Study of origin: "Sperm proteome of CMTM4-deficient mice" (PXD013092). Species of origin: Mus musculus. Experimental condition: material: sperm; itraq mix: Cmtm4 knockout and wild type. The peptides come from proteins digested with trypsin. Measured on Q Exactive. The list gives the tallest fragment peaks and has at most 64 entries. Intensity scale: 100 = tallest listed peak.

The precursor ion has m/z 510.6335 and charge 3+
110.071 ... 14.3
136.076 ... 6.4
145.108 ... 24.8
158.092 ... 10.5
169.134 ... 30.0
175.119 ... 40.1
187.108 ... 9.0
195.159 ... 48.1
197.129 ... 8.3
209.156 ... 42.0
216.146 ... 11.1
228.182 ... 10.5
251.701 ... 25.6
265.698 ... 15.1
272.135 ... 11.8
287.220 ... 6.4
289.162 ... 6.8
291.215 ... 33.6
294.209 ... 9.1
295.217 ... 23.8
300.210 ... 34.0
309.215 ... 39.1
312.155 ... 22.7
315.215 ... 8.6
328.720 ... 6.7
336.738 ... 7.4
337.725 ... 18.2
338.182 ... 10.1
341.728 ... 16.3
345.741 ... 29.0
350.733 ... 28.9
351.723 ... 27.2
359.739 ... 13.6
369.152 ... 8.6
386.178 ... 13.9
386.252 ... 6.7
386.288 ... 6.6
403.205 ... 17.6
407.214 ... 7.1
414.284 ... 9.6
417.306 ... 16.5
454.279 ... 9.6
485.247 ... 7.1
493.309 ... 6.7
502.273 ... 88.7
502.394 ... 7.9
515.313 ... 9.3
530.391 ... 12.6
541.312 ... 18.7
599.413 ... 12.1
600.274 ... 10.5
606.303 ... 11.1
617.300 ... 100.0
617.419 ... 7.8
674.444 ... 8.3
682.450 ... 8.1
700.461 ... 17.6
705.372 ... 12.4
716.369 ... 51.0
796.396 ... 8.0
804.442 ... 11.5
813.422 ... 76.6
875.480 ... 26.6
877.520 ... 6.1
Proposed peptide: (+144.10)-K(+144.10)IGDTSVSYK(+144.10) [99%]
Precursor mass error: -2.6 ppm; Explained intensity: 18%; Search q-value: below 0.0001; Protein: Lamin-B1 (Lmnb1, P14733); Species: Mus musculus; Precursor neutral mass: 1528.879 Da
Annotated peaks:
110.071 ... 14.3 = none
136.076 ... 6.4 = Y immonium
145.108 ... 24.8 = intact tag
158.092 ... 10.5 = none
169.134 ... 30.0 = none
175.119 ... 40.1 = none
187.108 ... 9.0 = none
195.159 ... 48.1 = none
197.129 ... 8.3 = none
209.156 ... 42.0 = b1++
216.146 ... 11.1 = none
228.182 ... 10.5 = none
251.701 ... 25.6 = none
265.698 ... 15.1 = b2++
272.135 ... 11.8 = none
287.220 ... 6.4 = none
289.162 ... 6.8 = none
291.215 ... 33.6 = y1
294.209 ... 9.1 = b3++
295.217 ... 23.8 = none
300.210 ... 34.0 = none
309.215 ... 39.1 = none
312.155 ... 22.7 = none
315.215 ... 8.6 = none
328.720 ... 6.7 = none
336.738 ... 7.4 = none
337.725 ... 18.2 = none
338.182 ... 10.1 = none
341.728 ... 16.3 = none
345.741 ... 29.0 = none
350.733 ... 28.9 = none
351.723 ... 27.2 = b4++
359.739 ... 13.6 = none
369.152 ... 8.6 = none
386.178 ... 13.9 = none
386.252 ... 6.7 = none
386.288 ... 6.6 = none
403.205 ... 17.6 = none
407.214 ... 7.1 = none
414.284 ... 9.6 = none
417.306 ... 16.5 = b1
454.279 ... 9.6 = y2
485.247 ... 7.1 = none
493.309 ... 6.7 = none
502.273 ... 88.7 = none
502.394 ... 7.9 = a2
515.313 ... 9.3 = none
530.391 ... 12.6 = b2
541.312 ... 18.7 = y3
599.413 ... 12.1 = none
600.274 ... 10.5 = none
606.303 ... 11.1 = none
617.300 ... 100.0 = none
617.419 ... 7.8 = none
674.444 ... 8.3 = none
682.450 ... 8.1 = none
700.461 ... 17.6 = none
705.372 ... 12.4 = none
716.369 ... 51.0 = none
796.396 ... 8.0 = none
804.442 ... 11.5 = none
813.422 ... 76.6 = none
875.480 ... 26.6 = none
877.520 ... 6.1 = none